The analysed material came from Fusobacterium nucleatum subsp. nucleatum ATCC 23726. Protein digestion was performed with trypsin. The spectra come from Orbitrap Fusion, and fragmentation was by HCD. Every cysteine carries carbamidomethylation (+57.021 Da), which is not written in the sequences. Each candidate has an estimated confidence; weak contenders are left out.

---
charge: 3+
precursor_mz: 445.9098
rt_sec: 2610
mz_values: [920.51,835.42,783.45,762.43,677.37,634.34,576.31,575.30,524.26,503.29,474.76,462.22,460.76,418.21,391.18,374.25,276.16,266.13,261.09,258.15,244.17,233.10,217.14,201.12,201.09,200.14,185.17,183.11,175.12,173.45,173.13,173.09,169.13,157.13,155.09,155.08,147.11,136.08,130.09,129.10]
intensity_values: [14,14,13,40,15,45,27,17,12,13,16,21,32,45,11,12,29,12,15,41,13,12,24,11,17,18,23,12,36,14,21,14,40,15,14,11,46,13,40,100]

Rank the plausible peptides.
1. IMETVKMEAKR (high, 99%)

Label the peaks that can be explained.
175.12 y1; 374.25 y3; 503.29 y4; 634.34 y5; 762.43 y6; 217.14 a2

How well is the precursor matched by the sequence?
The calculated m/z equals 445.9090; accordingly, the error equals +1.9 ppm.